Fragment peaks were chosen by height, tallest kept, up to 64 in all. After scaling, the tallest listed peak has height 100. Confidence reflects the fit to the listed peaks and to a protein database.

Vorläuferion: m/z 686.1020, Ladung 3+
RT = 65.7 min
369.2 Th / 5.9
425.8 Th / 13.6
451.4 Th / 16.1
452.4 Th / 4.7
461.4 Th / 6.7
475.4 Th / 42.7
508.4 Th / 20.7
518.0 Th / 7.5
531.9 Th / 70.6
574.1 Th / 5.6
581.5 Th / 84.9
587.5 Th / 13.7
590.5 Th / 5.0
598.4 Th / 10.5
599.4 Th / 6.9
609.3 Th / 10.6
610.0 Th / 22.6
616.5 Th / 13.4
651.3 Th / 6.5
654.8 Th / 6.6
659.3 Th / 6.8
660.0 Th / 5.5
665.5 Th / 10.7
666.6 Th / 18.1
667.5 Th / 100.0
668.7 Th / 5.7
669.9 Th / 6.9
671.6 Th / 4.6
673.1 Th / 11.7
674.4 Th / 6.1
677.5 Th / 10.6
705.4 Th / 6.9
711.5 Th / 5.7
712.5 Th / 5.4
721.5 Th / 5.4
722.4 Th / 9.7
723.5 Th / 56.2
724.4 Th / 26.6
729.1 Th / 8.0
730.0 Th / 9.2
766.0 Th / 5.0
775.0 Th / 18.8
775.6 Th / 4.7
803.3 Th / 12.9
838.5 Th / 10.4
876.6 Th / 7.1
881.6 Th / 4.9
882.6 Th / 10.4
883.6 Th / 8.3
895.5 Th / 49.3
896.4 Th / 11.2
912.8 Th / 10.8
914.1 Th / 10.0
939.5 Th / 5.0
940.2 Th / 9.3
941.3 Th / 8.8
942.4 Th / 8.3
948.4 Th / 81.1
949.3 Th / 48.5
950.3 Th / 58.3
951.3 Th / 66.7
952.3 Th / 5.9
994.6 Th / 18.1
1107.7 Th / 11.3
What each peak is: y1 (451.4), y2 (508.4), y3 (609.3), y5 (723.5), y6 (838.5), y7 (895.5), y8 (994.6), y9 (1107.7), b1^2+ (369.2), b2^2+ (425.8), b3^2+ (475.4), b4^2+ (531.9), b5^2+ (581.5), b6^2+ (610.0), b7^2+ (667.5), b10^2+ (775.0), y5-H2O (705.4), b10-H2O^2+ (766.0), y1 isotope (452.4), y7 isotope (896.4)
Possible sequences:
  (+304.21)-K(+304.21)LVLVGDGGTGK(+304.21): 99%
Chemical formula: C74[13C]21H165N17[15N]6O25 | Monoisotopic mass: 2055.2874 Da | Share of listed intensity explained: 49% | Bond coverage: 10 of 11 | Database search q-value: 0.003 | Cleavage: one end was not made by the enzyme | Residues the ladder does not order: none

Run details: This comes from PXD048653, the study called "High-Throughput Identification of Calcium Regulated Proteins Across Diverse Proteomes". Organism of origin: Homo sapiens. Sample details: strain: HEK293T; material: cell lysate, soluble fraction after heating; treatment: thermal gradient 42-62 °C (PISA); fraction: 3. Cleavage enzyme: trypsin. MS/MS on Orbitrap Eclipse, fragmentation by CID. MS2 resolution: low (0.5 m/z tolerance).